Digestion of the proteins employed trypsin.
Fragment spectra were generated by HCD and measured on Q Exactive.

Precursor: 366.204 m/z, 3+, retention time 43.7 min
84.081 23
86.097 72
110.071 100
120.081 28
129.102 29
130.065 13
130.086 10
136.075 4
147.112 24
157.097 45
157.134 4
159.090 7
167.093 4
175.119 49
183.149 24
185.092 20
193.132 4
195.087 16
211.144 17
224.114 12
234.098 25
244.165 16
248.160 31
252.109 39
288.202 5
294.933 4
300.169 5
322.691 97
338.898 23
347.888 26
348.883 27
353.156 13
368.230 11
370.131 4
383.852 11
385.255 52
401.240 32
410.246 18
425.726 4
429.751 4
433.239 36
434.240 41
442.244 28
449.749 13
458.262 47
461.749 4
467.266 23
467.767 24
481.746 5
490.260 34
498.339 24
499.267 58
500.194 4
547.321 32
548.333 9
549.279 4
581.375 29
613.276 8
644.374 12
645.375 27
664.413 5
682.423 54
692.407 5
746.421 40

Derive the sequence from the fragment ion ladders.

With m/z 366.204 and charge 3+, the precursor has a neutral mass of 1095.590 Da.

y ladder, starting at 19.018 for water plus a proton, read from the C-terminus:
y1 175.119: +156.101 = R
y2 288.202: +113.083 = L/I
y3 385.255: +97.053 = P
y4 498.339: +113.084 = L/I
y5 645.375: +147.036 = M(+15.99)
y6 746.421: +101.046 = T
The whole peptide (MH+) lies 350.18 above the last y ion, matching an open gap

Putting the steps together: [350.18 Da]TM[+15.9949]LPLR. This is not a full sequence. I and L are not distinguished.

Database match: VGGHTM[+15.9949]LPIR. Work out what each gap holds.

The gap of 350.18 is VGGH, calculated 350.170.
Total: 1095.586 Da calculated, 1095.590 Da from the precursor.

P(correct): 0.99
Identified fragments: imm(L/I) at 86.097 | imm(H) at 110.071 | a2 at 129.102 | b2 at 157.097 | internal-GH-CO at 167.093 | y1 at 175.119 | internal-LP-CO at 183.149 | y3^2 at 193.132 | internal-GH at 195.087 | internal-LP at 211.144 | internal-GGH at 252.109 | y2 at 288.202 | internal-GGHT at 353.156 | y3-NH3 at 368.230 | y3 at 385.255 | y7-CH4SO^2 at 410.246 | y7-H2O^2 at 433.239 | y7^2 at 442.244 | b9^2 at 461.749 | y9-CH4SO^2 at 467.266 | y9-CH4SO^2 M+1 at 467.767 | y9-H2O^2 at 490.260 | y4 at 498.339 | y9^2 at 499.267 | y5-CH4SO at 581.375 | y5 at 645.375 | y6-CH4SO at 682.423 | y6 at 746.421